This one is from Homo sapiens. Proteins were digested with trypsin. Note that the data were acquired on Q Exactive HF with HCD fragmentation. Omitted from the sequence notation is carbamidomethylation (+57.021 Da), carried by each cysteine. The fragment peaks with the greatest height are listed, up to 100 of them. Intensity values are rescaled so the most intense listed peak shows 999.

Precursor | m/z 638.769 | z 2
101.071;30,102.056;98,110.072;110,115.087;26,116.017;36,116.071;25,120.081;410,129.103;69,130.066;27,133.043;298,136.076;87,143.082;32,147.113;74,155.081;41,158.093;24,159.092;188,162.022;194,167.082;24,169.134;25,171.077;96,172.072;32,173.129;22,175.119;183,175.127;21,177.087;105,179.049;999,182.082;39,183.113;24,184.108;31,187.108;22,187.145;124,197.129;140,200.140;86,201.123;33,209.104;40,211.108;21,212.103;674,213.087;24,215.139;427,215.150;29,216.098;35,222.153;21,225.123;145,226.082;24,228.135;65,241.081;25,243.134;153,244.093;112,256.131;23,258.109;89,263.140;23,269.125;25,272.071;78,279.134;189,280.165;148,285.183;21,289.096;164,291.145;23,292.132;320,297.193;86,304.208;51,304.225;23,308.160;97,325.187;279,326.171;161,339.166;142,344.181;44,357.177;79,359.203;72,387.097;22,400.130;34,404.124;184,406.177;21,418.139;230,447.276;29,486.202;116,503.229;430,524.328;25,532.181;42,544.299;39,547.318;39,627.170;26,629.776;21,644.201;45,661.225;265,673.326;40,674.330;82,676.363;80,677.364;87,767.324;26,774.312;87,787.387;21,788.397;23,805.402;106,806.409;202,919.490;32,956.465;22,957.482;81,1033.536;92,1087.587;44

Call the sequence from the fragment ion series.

The precursor ion (m/z 638.769, charge 2+) has a neutral mass of 1275.523 Da.

Take water plus a proton (19.018) as the start and read the y series from the C-terminus:
y1 179.049: +160.031 = C(+57.02)
y2 292.132: +113.083 = L/I
y3 406.177: +114.045 = N
y4 503.229: +97.052 = P
The gap from the last y ion to the whole peptide (MH+) is 773.30, which corresponds to unidentified residues

Take a proton (1.007) as the start and read the b series from the N-terminus:
b2 244.093: +243.086 = possibly D + Q, or E + N, or G + W (order not shown)
b3 404.124: +160.031 = C(+57.02)
b4 532.181: +128.057 = Q
b5 661.225: +129.044 = E
b6 774.312: +113.087 = L/I

Sequence with mass gaps: <243.086>CQELPNLC. I and L are not distinguished.

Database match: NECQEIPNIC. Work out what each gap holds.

NE accounts for the 243.086 gap (calc. 243.086).
Calculated mass 1275.522 Da; observed 1275.523 Da.

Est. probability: 0.99
Annotation:
Q immonium 101.07
E immonium 102.06
C(cam) immonium 133.04
y1 179.05
a2 216.10
b2-18 226.08
b2 244.09
y2 292.13
IPN internal 325.19
b3-17 387.10
ECQ-18 internal 400.13
b3 404.12
y3 406.18
ECQ internal 418.14
y4-17 486.20
y4 503.23
b4 532.18
b5-17 644.20
b5 661.23
b6 774.31